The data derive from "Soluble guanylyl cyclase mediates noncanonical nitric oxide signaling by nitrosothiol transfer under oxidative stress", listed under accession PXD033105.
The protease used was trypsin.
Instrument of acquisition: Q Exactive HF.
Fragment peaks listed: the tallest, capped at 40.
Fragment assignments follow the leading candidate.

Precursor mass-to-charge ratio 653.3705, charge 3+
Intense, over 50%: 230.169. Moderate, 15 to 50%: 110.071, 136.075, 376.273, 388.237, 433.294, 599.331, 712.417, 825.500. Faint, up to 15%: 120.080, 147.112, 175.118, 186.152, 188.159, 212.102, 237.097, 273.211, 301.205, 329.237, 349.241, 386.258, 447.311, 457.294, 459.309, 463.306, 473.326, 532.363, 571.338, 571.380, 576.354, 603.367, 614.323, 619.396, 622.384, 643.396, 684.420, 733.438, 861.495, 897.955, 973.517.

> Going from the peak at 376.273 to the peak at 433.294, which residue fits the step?
It works out to 57.021, which fits glycine (G) (residue mass 57.021).

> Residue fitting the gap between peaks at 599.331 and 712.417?
Difference 113.086, in line with leucine or isoleucine (L/I) (residue mass 113.084).

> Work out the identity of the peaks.
- 212.102: internal PN
- 230.169: tag ion
- 273.211: a1
- 301.205: b1
- 376.273: y1
- 388.237: b2
- 433.294: y2
- 457.294: a3
- 532.363: y3
- 571.338: a4
- 599.331: b4
- 619.396: y4
- 684.420: a5
- 712.417: b5
- 733.438: y5
- 825.500: b6
- 861.495: y7

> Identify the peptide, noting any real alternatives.
[+229.1629]-ASPNLIGNTGANSVGK[+229.1629]
Confidence: very strong, 99%
Not ruled out: none close

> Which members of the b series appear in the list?
b1, b2, b4, b5 and b6.